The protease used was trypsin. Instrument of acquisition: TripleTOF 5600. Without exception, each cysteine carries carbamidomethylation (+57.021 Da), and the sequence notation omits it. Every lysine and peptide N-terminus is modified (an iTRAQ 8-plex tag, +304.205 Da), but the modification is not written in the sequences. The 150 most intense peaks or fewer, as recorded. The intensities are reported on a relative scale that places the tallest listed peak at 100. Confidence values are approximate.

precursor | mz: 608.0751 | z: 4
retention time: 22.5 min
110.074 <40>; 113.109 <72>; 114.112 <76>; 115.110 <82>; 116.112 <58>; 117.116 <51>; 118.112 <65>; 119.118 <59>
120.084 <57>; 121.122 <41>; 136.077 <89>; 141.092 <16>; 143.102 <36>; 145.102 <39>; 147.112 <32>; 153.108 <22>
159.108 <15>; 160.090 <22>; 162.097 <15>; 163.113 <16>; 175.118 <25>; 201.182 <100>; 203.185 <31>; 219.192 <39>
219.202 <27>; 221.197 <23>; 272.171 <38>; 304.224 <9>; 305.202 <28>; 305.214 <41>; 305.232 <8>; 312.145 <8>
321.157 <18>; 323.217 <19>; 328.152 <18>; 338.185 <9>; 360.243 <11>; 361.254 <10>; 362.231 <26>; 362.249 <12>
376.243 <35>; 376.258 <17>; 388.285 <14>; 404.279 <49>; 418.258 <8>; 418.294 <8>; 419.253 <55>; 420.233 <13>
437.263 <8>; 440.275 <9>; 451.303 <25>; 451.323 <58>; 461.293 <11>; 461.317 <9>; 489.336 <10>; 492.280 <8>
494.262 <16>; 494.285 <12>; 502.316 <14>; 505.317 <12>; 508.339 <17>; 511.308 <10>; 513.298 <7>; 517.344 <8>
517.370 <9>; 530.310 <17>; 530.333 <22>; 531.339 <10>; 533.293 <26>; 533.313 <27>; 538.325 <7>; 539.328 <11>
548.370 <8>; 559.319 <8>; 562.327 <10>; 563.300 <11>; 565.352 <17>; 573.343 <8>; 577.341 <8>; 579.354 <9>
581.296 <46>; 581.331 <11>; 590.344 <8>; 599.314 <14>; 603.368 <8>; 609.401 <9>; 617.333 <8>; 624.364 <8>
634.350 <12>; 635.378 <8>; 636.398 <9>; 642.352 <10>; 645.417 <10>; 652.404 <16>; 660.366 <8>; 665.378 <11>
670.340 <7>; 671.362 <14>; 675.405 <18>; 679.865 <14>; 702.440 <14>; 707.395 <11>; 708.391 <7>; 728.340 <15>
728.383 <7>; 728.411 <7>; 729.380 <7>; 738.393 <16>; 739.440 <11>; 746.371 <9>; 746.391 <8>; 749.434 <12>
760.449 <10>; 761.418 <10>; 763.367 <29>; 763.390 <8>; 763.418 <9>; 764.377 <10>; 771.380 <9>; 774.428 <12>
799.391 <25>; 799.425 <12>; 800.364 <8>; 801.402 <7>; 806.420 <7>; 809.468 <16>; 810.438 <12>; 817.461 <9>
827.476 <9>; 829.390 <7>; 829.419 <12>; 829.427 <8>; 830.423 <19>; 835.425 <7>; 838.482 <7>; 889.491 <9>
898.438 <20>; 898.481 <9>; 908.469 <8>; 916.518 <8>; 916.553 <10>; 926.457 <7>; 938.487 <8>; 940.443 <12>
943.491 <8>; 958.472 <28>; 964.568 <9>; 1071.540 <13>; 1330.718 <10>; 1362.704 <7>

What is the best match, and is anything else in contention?
NNTEYKLETFSGVYR
Confidence in the match: 99%
Alternatives: none close

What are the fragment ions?
113.11: tag reporter, 114.11: tag reporter, 115.11: tag reporter, 116.11: tag reporter, 117.12: tag reporter, 118.11: tag reporter, 119.12: tag reporter, 121.12: tag reporter, 136.08: Y immonium, 175.12: y1, 321.16: y2-NH3, 338.19: y2, 419.25: b1, 494.26: y4, 533.29: b2, 563.30: y5-H2O, 581.30: y5, 599.31: y12+++, 634.35: b3, 671.36: b6-NH3++, 679.87: b6++, 728.38: y6, 746.37: b4-NH3, 763.39: b4, 829.42: y7, 889.49: y12-H2O++, 898.48: y12++, 926.46: b5, 940.44: y8-H2O, 958.47: y8, 1071.54: y9

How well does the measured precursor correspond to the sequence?
The theoretical value, m/z 608.0785, yields a relative error of -5.6 ppm.

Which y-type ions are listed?
y1, y2, y4, y5, y6, y7, y8, y9 and y12.

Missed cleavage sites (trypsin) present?
No cut occurred after K6, so the count is 1.

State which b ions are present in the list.
b1, b2, b3, b4, b5 and b6.